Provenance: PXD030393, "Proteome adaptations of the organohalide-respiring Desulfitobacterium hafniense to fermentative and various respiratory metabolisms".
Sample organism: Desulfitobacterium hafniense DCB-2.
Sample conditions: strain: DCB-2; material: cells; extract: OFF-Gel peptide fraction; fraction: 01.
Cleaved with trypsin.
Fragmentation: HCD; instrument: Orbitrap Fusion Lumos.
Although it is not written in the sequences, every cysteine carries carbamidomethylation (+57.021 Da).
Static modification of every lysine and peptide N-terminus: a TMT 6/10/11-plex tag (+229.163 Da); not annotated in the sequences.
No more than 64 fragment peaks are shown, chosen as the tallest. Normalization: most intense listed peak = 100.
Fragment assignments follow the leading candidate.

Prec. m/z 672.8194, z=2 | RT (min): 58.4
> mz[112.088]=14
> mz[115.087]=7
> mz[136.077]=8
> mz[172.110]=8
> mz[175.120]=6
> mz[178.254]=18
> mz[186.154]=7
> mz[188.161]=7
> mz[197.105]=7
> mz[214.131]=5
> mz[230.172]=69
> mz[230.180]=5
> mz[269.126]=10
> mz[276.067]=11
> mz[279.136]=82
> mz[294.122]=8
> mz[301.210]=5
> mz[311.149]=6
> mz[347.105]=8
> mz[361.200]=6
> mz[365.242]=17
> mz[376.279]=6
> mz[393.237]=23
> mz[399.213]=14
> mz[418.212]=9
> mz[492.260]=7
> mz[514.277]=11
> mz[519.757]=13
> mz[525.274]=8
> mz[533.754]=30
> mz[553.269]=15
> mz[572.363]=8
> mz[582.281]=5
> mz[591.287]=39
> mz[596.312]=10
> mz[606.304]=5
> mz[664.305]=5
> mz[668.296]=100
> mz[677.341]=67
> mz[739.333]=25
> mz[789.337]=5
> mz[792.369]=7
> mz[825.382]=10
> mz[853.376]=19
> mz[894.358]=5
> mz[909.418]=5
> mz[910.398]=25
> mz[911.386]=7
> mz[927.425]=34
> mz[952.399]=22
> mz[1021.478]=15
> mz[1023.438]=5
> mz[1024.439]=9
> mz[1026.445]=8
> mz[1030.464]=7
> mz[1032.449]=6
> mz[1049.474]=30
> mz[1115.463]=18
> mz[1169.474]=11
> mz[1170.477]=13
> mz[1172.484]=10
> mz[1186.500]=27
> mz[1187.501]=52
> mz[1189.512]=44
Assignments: immonium R-NH3 (112.088), immonium Y (136.077), int(GR) (214.131), cleaved tag (230.172), int(CD) (276.067), y2 (279.136), int(CDA) (347.105), a1 (365.242), b1 (393.237), int(ANGR) (399.213), y3-NH3 (418.212), y4 (492.260), a2 (525.274), b7++ (533.754), b2 (553.269), b8++ (582.281), y5 (606.304), precursor-NH3++ (664.305), b3 (668.296), y6 (677.341), b4 (739.333), y7 (792.369), a5 (825.382), b5 (853.376), b6 (910.398), y8 (952.399), b7-NH3 (1049.474)
Best candidate: YCDANGRPY, firm, 99%
PTMs: only the fixed ones | Molecular formula: C55[13C]4H86N15[15N]O18S | Intensity explained: 58% | From protein: Peptidoglycan-binding LysM (Dhaf_2242, B8FSR2) | Measured neutral mass: 1343.624 Da | Termini: one end was not made by the enzyme | Order not fixed by the main ion series: none